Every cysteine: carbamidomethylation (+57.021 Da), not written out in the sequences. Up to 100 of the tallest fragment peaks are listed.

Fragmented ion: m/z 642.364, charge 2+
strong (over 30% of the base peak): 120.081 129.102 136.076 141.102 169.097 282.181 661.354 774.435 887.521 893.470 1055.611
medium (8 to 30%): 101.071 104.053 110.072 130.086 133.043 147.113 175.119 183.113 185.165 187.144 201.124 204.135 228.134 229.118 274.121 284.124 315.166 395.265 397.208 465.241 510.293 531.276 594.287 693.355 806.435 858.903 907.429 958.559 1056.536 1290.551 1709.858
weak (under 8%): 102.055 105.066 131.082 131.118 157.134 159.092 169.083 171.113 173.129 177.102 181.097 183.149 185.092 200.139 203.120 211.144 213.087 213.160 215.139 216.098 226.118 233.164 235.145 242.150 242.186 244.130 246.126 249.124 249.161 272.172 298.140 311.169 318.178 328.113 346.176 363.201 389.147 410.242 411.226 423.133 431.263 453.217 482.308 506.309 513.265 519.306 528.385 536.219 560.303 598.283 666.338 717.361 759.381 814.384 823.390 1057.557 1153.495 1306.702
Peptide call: LDPALLTENGIK
Probability: 0.99
Modifications: none | Formula: C57H98N14O19 | Monoisotopic mass: 1282.7133 Da | Intensity explained: 40% | Protein: ubiquitinyl hydrolase 1 (NEMVEDRAFT_v1g172156, A7SMM5) | Organism: Nematostella vectensis | Neutral mass: 1282.713 Da | Stretches of unproven order: L1-D2, N9-I11
Annotated peaks:
- y1, 147.113
- y4, 431.263
- y5, 560.303
- y6, 661.354
- y7, 774.435
- y8, 887.521
- y9, 958.559
- y10, 1055.611
- b2, 229.118
- b4, 397.208
- b5, 510.293
- y1-H2O, 129.102
- y1-NH3, 130.086
- y2-H2O, 242.186
- y10-H2O^2, 519.306
- a2, 201.124
- internal-PAL, 282.181
- internal-DPA, 284.124
- internal-PALL, 395.265
- immonium E, 102.055

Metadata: The sample material stems from Nematostella vectensis. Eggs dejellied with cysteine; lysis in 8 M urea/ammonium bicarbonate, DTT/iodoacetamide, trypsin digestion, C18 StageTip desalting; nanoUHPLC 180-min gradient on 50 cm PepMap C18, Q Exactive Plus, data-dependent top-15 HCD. The digest was prepared with trypsin. These are deconvoluted peaks, so an ion of higher charge, the precursor included, can appear at its 1+ m/z.